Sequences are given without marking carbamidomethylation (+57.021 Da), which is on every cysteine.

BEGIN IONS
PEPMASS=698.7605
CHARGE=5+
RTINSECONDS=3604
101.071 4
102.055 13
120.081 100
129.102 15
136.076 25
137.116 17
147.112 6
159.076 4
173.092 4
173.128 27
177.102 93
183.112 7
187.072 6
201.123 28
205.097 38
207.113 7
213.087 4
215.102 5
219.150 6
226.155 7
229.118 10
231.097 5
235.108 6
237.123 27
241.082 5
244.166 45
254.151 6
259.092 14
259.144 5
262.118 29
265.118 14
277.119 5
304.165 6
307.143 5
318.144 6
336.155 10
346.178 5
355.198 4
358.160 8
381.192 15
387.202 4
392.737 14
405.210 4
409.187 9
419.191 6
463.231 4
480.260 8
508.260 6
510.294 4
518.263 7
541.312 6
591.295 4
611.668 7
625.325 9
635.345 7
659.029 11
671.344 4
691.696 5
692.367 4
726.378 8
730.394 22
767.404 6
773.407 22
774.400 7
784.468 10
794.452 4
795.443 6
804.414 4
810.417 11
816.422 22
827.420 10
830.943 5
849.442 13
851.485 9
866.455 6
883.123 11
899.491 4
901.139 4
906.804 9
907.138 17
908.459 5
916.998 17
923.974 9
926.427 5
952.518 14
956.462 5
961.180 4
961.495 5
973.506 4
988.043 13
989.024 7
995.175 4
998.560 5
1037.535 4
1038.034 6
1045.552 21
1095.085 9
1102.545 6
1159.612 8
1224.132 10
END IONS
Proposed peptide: GFGFVTYATVEEVDAAMNARPHKVDGRVVEPK 99%
Formula: C155H241N43O47S; Calculated mass: 3488.7511 Da; Measured neutral mass: 3488.766 Da
Identified fragments: y1+ (147.11); y2+ (244.17); y7+ (784.47); y7++ (392.74); y8+ (899.49); y9+ (998.56); y14++ (794.45); y15++ (851.49); y16++ (917.00); y16+++ (611.67); y17++ (952.52); y17+++ (635.35); y18++ (988.04); y18+++ (659.03); y19++ (1045.55); y20++ (1095.09); y20+++ (730.39); y21++ (1159.61); y21+++ (773.41); y22++ (1224.13); y22+++ (816.42); y23+++ (849.44); y24+++ (883.12); y25+++ (906.80); b2+ (205.10); b3+ (262.12); b4+ (409.19); b5+ (508.26); y1-H2O+ (129.10); y2-H2O+ (226.16); y3-H2O+ (355.20); b6-H2O+ (591.30); b9-H2O+ (926.43); a2+ (177.10); a4+ (381.19); a5+ (480.26); int DA-CO (159.08); int AT (173.09); int VT-CO (173.13); int VT-H2O (183.11); int DA (187.07); int VT (201.12); int YA-CO (207.11); int VD (215.10); int VE (229.12); int EE-CO (231.10); int YA (235.11); int TY-CO (237.12); int EE-H2O (241.08); int EE (259.09); int TY (265.12); int GFV (304.17); int TYA-H2O (318.14); int TYA (336.16); int VEE (358.16); int GFVT (405.21); immonium E (102.06); immonium F (120.08); immonium Y (136.08); y25+++ iso1 (907.14)

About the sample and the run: Material from Homo sapiens was analysed. The sample: strain: MCF-7; material: cell lysate; method: SILAC, Q Exactive; silac pair: MCF-7 vs MCF-7 control. Digestion was done with trypsin. Fragmentation was carried out by HCD.